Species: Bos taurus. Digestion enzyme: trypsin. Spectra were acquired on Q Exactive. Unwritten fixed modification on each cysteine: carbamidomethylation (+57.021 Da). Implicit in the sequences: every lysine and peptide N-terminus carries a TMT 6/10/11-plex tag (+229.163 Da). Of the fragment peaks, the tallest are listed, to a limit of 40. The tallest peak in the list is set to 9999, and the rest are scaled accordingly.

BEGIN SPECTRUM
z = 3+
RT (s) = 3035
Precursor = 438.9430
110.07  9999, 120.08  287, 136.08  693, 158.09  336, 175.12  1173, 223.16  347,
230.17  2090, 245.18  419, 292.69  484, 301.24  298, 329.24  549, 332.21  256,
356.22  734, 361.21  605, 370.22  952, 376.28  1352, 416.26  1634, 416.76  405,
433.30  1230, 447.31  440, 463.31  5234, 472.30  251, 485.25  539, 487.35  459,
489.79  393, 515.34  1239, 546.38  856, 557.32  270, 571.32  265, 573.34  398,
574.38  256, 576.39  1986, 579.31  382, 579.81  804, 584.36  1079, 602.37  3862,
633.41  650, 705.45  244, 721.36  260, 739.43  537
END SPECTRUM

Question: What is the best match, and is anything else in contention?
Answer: VSVSHISK
Certainty: 0.99
Other candidates: none close

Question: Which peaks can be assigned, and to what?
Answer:
  110.07 imm. H
  230.17 tag ion
  301.24 a1
  329.24 b1
  361.21 b5-18(2+)
  370.22 b5(2+)
  376.28 y1
  463.31 y2
  487.35 a3
  515.34 b3
  574.38 a4
  576.39 y3
  584.36 b4-18
  602.37 b4
  739.43 b5